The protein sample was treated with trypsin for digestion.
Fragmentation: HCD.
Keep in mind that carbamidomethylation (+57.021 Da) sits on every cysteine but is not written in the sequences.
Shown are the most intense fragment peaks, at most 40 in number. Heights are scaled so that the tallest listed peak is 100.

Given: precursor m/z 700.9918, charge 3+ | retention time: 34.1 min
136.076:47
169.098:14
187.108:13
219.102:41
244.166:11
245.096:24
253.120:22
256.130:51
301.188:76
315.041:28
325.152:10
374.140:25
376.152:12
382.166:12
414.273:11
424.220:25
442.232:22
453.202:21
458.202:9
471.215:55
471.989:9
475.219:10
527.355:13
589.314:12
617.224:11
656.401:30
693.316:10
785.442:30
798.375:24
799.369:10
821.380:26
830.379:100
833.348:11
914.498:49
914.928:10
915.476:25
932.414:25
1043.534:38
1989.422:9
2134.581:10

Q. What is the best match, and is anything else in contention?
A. VSSPAPM[+15.9949]EGGEEEEELLGPK
Estimated confidence: almost certain

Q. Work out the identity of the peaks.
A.
- 169.098: b2-H2O
- 187.108: b2
- 244.166: y2
- 245.096: internal PM[+15.9949]
- 256.130: b3-H2O
- 301.188: y3
- 374.140: internal PM[+15.9949]E
- 414.273: y4
- 424.220: b5-H2O
- 442.232: b5
- 527.355: y5
- 617.224: internal PM[+15.9949]EGGE
- 656.401: y6
- 785.442: y7
- 798.375: y15-CH4SO++
- 821.380: y15-H2O++
- 830.379: y15++
- 914.498: y8
- 1043.534: y9

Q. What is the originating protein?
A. AT-rich interactive domain-containing protein 1A (ARID1A, O14497), residues 1753 to 1772.

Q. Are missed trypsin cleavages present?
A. There are none.